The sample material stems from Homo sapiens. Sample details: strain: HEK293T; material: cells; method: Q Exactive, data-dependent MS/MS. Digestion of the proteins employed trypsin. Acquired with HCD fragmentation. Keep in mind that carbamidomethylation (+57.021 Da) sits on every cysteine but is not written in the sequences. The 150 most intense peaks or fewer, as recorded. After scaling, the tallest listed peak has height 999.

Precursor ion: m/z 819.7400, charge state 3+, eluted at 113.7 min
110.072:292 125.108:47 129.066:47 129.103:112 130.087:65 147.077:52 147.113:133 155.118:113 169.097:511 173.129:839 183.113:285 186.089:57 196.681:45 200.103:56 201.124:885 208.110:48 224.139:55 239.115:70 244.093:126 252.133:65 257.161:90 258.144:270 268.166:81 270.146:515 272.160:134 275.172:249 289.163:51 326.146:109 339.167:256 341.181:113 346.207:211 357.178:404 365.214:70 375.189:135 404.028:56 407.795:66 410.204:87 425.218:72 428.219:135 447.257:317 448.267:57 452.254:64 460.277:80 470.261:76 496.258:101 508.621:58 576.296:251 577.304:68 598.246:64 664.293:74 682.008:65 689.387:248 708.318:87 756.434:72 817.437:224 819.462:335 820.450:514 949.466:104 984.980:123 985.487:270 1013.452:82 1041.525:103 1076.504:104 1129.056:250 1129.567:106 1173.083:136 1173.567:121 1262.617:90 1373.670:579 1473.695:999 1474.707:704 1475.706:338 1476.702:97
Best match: LSSSLAVSTHPDAMNQQLETAQK at M+1, highly likely
Elemental formula: C102H170N30O38S; Protein's organism: Homo sapiens; Residues the ladder does not order: L1-S2, V7-H10, P11-Q16
Peak annotations: y13 1473.695, b2 201.124, a2 173.129, y13 iso1 1474.707, b3-H2O 270.146, b4-H2O 357.178, y13 iso2 1475.706, y4 447.257, Imm-H 110.072, b2-H2O 183.113, y2-NH3 258.144, y18++ iso1 985.487, y5 576.296, y2 275.172, y6 689.387, y7 817.437, y3 346.207, b4 375.189, int SLA 272.160, y1 147.113, y18++ 984.980, y10-NH3 1173.567, y1-H2O 129.103, int STH 326.146, y17++ 949.466, y20-NH3++ 1076.504, y19++ 1041.525, y13 iso3 1476.702, y2-H2O 257.161, b5-H2O 470.261, int VSTH 425.218, int TH 239.115, y5 iso1 577.304, y1-NH3 130.087, int AQ 200.103